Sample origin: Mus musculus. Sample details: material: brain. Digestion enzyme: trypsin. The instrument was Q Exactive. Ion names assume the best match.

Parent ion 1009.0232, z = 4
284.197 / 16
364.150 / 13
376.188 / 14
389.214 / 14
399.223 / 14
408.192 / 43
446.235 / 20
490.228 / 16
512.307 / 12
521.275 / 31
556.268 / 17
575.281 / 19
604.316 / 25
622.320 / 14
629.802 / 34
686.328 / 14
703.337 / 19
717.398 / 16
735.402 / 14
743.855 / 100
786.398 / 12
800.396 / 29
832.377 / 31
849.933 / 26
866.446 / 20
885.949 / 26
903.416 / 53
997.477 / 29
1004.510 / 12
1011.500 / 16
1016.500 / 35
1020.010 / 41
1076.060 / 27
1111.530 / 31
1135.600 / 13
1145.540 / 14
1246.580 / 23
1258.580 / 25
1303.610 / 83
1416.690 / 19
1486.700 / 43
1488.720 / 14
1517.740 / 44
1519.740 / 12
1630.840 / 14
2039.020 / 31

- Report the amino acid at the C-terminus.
  K, that is, lysine.

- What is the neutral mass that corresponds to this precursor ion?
  4032.064 Da, found by subtracting 1.00728 from the m/z and multiplying the difference by 4.

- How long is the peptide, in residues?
  It contains 35 residues.

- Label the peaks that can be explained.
  743.855 b12++, 1303.610 y12+, 903.416 y8+, 1517.740 y14+, 408.192 int(PYF), 1486.700 b12+, 1016.500 y9+, 629.802 b10++, 521.275 int(IPYF), 832.377 y7+, 1111.530 b9+, 800.396 b13++, 997.477 b8+, 1076.060 y19++, 849.933 b14++, 1258.580 b10+, 1246.580 y11+, 446.235 y4+, 866.446 b7+, 575.281 y5+, 703.337 y6+, 1416.690 y13+, 556.268 b9++, 284.197 int(IVA), 490.228 int(NFID), 376.188 int(FID), 389.214 y3+, 399.223 int(DIVA), 622.320 int(PYFIT), 735.402 int(PYFITL), 1145.540 y10+, 1630.840 y15+, 364.150 b3+, 1004.510 parent-H2O++++

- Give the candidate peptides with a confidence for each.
  1. TDFFKNIMNFIDIVAIIPYFITLGTEIAEQEGNQK [0.99]